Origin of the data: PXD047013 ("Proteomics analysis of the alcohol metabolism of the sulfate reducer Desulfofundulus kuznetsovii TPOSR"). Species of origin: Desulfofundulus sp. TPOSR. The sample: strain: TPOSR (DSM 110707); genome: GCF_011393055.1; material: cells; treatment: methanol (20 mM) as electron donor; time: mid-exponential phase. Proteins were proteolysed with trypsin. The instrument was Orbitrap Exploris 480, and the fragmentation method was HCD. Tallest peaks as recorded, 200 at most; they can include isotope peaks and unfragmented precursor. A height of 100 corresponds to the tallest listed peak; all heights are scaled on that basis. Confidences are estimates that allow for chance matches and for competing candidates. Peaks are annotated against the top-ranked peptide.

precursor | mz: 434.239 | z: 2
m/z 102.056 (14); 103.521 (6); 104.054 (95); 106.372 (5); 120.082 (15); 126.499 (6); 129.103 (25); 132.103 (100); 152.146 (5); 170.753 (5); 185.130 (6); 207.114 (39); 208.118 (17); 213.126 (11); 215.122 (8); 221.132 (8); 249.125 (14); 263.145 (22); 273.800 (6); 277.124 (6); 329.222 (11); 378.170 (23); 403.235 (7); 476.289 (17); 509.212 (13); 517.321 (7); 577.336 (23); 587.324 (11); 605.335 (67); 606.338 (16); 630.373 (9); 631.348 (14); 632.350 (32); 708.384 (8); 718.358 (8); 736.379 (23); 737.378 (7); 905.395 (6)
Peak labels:
132.10: y1 +I
263.15: y2 +M
476.29: b4
605.34: b5 +E
736.38: b6 +M
587.32: b5-H2O
718.36: b6-H2O
577.34: a5
708.38: a6
221.13: int FT-CO
249.13: int FT
102.06: E immonium
104.05: M immonium
120.08: F immonium
606.34: b5 M+1
737.38: b6 M+1
Peptide matches:
1) KFTVEMI (highly likely)
Chemical formula: C40H66N8O11S
Monoisotopic mass: 866.4572 Da
Bonds covered: 3 of 6
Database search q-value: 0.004
Precursor neutral mass: 866.463 Da
Cleavage: one end was not made by the enzyme